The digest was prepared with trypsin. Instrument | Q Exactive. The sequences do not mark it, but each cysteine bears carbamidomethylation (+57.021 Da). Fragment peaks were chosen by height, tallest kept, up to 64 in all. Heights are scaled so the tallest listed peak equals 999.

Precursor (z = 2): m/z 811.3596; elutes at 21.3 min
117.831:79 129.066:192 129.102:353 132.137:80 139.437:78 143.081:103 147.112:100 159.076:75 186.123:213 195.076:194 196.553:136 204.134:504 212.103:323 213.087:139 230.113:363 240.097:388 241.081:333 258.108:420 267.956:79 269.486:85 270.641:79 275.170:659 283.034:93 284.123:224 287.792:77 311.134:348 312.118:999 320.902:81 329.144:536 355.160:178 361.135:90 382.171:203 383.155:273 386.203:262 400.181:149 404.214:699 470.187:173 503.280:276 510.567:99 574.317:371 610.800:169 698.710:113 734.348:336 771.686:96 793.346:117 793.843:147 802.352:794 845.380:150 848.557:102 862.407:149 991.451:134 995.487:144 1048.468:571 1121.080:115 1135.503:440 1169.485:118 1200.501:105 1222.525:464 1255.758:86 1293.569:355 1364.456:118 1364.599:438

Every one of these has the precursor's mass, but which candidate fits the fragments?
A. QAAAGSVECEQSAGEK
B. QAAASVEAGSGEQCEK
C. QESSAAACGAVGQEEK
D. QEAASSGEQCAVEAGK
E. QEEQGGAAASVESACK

Answer: D
For the b and y ions, the match counts are 2 for A, 1 for B, 4 for C, 17 for D and 3 for E.

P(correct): 0.99
Explained peaks:
147.112  y1
204.134  y2
275.170  y3
404.214  y4
503.280  y5
574.317  y6
734.348  y7
862.407  y8
991.451  y9
1048.468  y10
1135.503  y11
1222.525  y12
1293.569  y13
1364.599  y14
258.108  b2
329.144  b3
400.181  b4
129.102  y1-H2O
186.123  y2-H2O
386.203  y4-H2O
845.380  y8-NH3
240.097  b2-H2O
241.081  b2-NH3
311.134  b3-H2O
312.118  b3-NH3
382.171  b4-H2O
383.155  b4-NH3
470.187  b5-NH3
1200.501  b12-H2O
230.113  a2
802.352  p-H2O^2+
129.066  internal-AG
143.081  internal-AA
159.076  internal-AS
361.135  internal-SSGE